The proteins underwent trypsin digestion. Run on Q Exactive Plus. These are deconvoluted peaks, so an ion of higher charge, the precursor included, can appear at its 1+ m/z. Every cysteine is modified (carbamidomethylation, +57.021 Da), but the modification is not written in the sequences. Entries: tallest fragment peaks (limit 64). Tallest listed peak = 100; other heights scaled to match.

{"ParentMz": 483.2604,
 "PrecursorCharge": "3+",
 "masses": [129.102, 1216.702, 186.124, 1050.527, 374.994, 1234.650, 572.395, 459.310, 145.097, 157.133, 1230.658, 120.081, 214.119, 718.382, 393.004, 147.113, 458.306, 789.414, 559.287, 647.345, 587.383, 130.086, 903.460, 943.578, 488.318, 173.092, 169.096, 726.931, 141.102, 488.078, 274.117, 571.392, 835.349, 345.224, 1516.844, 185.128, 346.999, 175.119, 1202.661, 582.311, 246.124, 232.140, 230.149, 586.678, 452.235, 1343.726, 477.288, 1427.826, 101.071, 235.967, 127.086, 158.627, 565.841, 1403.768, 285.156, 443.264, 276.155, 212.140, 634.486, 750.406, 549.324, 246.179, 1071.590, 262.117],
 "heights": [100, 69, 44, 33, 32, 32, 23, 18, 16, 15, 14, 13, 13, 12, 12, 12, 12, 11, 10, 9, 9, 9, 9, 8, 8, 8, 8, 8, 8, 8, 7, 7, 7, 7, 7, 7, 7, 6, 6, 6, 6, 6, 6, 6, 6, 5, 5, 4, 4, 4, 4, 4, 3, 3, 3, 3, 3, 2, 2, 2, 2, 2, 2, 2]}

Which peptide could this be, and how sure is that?
NVAIFNAATGKADR
Certainty: secure, 99%

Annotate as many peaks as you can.
imm F = 120.081, y1 = 175.119, a2 = 186.124, b2 = 214.119, b3 = 285.156, y9^2 = 452.235, y11^2 = 582.311, y6 = 647.345, y7 = 718.382, y8 = 789.414, y9 = 903.460, y10 = 1050.527, y12 = 1234.650

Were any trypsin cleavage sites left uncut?
The missed-cleavage count is 1, with no cut after K11.

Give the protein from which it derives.
Large ribosomal subunit protein uL24 (rplX, P60625), residues 69 to 82.

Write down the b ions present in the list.
b2 and b3.